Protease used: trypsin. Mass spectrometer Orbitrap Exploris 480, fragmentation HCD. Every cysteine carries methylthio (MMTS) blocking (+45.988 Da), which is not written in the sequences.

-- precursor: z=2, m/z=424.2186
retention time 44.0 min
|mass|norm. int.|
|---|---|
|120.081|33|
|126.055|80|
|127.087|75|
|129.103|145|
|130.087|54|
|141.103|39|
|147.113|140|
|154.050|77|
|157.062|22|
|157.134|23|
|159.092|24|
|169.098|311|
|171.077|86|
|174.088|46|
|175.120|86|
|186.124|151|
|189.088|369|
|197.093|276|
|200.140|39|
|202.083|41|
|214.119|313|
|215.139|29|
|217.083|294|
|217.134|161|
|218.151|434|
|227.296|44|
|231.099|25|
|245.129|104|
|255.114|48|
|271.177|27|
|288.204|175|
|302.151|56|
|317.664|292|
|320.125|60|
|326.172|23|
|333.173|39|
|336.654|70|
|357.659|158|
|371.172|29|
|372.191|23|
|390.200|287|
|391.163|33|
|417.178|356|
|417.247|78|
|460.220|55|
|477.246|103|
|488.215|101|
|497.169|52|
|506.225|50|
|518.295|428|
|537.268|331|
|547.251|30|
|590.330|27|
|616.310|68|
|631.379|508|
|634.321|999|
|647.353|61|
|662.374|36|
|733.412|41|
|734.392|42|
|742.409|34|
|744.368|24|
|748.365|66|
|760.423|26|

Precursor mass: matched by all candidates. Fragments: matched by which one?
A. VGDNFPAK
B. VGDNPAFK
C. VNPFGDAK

Answer: C (VNPFGDAK).

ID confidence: confident
Fragment assignments: 120.08 Imm-F | 129.10 y1-H2O | 130.09 y1-NH3 | 147.11 y1 | 186.12 a2 | 197.09 b2-NH3 | 200.14 y2-H2O | 214.12 b2 | 217.13 int PF-CO | 218.15 y2 | 245.13 int PF | 302.15 int PFG | 317.66 y6++ | 320.13 int FGD | 372.19 y4-H2O | 390.20 y4 | 391.16 int FGDA | 417.18 int PFGD | 488.22 int PFGDA | 537.27 y5 | 616.31 y6-H2O | 634.32 y6 | 748.37 y7